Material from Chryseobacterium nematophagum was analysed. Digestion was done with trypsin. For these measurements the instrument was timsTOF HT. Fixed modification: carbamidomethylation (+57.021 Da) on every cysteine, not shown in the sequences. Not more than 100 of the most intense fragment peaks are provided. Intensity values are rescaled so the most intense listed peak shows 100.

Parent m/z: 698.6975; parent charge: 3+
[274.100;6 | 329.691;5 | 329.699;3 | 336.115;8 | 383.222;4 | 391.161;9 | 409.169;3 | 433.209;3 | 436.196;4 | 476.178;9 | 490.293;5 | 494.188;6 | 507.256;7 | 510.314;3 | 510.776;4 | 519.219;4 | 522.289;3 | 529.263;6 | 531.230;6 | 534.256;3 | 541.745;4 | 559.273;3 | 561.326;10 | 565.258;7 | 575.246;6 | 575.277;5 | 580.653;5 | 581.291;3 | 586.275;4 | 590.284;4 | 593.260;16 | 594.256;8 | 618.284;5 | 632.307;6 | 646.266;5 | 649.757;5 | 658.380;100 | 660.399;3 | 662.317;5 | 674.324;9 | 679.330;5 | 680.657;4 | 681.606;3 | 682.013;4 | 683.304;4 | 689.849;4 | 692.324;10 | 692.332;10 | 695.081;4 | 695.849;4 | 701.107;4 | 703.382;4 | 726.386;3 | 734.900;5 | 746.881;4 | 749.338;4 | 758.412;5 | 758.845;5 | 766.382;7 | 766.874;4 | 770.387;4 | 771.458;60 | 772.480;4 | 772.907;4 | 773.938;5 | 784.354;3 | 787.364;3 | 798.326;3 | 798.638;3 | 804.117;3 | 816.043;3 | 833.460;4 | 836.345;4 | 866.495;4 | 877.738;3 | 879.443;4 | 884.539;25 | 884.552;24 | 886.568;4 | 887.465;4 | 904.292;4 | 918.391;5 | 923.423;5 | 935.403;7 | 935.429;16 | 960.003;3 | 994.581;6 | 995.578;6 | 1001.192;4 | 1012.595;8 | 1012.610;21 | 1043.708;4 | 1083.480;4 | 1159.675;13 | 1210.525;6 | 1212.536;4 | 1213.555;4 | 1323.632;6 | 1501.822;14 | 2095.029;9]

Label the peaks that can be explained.
- b3, 274.100
- y6++, 329.691
- GDAF internal, 391.161
- b5-H2O, 476.178
- y4, 490.293
- b5, 494.188
- y5, 561.326
- a6, 565.258
- b6-H2O, 575.246
- b6, 593.260
- y6, 658.380
- b7-H2O, 674.324
- b7, 692.324
- b8, 749.338
- y7, 771.458
- y8, 884.539
- b10, 935.403
- y18-NH3++, 960.003
- y9-H2O, 994.581
- y9-NH3, 995.578
- y9, 1012.610
- y10, 1159.675
- b12, 1210.525
- b13, 1323.632
- y14, 1501.822

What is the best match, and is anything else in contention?
* SADYGVVGDAFQIIPALTEK: almost certain, 99%

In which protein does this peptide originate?
Electron transfer flavoprotein subunit alpha/FixB family protein (D1631_11600, A0A3M7TG22), residues 290 to 309; number of other genes with the same peptide: 1.

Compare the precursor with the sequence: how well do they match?
Theoretical m/z 698.6966; mass error +1.2 ppm.